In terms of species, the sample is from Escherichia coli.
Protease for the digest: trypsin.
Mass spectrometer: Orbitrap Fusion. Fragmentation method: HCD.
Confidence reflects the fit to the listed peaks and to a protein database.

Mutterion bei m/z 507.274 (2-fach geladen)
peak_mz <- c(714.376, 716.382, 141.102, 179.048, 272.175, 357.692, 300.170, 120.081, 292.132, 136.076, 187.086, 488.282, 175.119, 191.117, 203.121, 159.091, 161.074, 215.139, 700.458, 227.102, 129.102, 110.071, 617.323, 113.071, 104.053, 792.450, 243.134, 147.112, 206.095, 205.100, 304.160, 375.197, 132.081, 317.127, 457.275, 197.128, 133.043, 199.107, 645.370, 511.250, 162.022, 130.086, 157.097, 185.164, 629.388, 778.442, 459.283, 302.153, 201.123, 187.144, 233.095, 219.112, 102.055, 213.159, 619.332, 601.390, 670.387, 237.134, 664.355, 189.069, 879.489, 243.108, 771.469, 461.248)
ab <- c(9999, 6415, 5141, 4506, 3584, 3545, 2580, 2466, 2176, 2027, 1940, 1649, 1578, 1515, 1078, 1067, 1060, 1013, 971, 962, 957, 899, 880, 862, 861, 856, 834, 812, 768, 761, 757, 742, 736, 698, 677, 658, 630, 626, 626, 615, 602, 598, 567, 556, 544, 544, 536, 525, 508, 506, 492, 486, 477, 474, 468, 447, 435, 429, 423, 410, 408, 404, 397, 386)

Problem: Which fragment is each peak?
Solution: y1+ +R at 175.119 | y2+ +E at 304.160 | y3+ +A at 375.197 | y4+ +L at 488.282 | y5+ +E at 617.323 | y6+ +P at 714.376 | y6++ at 357.692 | b2+ +LW at 300.170 | a2+ at 272.175 | immonium E at 102.055 | immonium W at 159.091

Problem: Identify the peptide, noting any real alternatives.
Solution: LWPELAER
Posterior probability: 0.99

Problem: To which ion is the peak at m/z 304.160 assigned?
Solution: The signal at m/z 304.160 is annotated y2+: the last 2 residues (ER), charge 1+.

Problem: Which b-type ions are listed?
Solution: b2.

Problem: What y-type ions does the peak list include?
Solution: y1, y2, y3, y4, y5 and y6.